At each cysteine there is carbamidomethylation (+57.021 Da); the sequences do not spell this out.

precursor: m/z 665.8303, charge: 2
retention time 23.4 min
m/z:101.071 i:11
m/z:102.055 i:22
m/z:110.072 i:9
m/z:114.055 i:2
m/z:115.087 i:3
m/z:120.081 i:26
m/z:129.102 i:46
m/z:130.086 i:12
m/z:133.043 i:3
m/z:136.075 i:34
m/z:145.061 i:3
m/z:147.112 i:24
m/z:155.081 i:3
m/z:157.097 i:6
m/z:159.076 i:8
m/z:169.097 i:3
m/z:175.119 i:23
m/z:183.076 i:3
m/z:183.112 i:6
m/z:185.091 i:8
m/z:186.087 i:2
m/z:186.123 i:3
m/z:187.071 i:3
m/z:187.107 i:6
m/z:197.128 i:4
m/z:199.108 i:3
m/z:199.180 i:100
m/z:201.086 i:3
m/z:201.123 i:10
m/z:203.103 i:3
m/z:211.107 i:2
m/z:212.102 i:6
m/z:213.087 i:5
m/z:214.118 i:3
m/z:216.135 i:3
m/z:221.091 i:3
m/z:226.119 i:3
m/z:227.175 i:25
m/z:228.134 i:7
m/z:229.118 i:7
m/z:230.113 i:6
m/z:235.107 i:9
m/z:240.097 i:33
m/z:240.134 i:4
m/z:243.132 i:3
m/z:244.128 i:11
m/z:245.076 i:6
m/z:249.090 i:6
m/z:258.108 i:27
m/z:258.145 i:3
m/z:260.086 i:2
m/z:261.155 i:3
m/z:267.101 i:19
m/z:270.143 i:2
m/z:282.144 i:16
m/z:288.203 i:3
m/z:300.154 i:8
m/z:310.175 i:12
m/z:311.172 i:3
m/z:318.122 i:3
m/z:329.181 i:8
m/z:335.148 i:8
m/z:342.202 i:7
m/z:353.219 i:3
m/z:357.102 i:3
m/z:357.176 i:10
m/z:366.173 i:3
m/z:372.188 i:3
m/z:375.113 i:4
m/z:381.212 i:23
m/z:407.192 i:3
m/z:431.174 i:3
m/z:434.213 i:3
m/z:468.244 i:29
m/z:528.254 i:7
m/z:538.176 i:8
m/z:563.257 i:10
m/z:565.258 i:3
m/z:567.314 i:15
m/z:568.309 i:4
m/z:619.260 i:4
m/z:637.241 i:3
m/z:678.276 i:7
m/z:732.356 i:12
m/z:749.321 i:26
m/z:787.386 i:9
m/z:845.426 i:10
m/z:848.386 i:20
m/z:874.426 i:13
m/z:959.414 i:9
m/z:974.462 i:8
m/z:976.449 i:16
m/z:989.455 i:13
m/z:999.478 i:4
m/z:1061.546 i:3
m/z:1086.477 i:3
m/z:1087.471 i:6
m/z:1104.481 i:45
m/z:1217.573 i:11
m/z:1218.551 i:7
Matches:
1. ILDDSGYVSAYK (almost certain)
Precursor mass error: +0.6 ppm
Intensity explained: 43%
Bonds covered: 9 of 11
Protein match: Tubulin polymerization-promoting protein family member 3 (TPPP3, Q9BW30)
Position in protein: 154-165
Organism: Homo sapiens
Measured neutral mass: 1329.646 Da
Explained peaks:
mz,ion
147.112,y(1)
310.175,y(2)
381.212,y(3)
468.244,y(4)
567.314,y(5)
874.426,y(8)
989.455,y(9)
1104.481,y(10)
1217.573,y(11)
227.175,b(2)
342.202,b(3)
129.102,y(1)-H2O
130.086,y(1)-NH3
357.176,y(6)-NH3²⁺
1086.477,y(10)-H2O
199.180,a(2)
240.134,int(VSA-H2O)
258.145,int(VSA)
260.086,int(DSG)
375.113,int(DDSG)
407.192,int(SGYV)
431.174,int(LDDS)
136.075,immonium Y

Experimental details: Sample origin: Homo sapiens. Conditions of this sample: run type: fraction series; material: post-mortem brain tissue; clinical group: dementia; fraction: ERLIC fraction 17. Which fragmentation method? HCD.